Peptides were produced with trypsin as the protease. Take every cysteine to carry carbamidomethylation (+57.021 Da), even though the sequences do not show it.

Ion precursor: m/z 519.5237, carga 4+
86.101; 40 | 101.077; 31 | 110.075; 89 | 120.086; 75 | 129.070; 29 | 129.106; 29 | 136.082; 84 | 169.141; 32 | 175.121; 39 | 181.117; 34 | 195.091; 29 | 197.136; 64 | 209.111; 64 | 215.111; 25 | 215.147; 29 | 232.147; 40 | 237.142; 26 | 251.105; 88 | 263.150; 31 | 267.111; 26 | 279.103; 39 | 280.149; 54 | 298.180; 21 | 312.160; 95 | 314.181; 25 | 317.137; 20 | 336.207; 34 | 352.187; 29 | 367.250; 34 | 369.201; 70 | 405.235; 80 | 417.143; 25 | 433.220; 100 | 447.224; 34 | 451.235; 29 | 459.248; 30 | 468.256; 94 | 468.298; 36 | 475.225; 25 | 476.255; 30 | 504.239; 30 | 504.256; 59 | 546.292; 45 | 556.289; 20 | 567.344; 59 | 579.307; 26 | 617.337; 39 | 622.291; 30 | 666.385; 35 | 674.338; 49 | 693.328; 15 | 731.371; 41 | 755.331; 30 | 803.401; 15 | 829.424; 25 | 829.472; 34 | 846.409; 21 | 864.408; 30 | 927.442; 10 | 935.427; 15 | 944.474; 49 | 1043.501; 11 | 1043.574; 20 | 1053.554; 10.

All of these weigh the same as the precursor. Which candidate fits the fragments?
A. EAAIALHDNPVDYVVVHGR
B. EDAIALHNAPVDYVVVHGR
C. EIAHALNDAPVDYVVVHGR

C: EIAHALNDAPVDYVVVHGR.

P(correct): 99%
Marked peaks: 433.220 -> b4-H2O, 312.160 -> int. PVD, 468.256 -> y4, 369.201 -> y3, 504.256 -> b5-H2O, 567.344 -> y5, 944.474 -> y8, 731.371 -> b7-H2O, 232.147 -> y2, 175.121 -> y1, 617.337 -> b6-H2O, 666.385 -> y6, 336.207 -> int. VVH, 829.472 -> y7, 864.408 -> b8, 215.147 -> a2, 451.235 -> b4, 215.111 -> y2-NH3, 314.181 -> b3, 475.225 -> int. PVDY, 846.409 -> b8-H2O, 1043.574 -> y9, 935.427 -> b9, 927.442 -> y8-NH3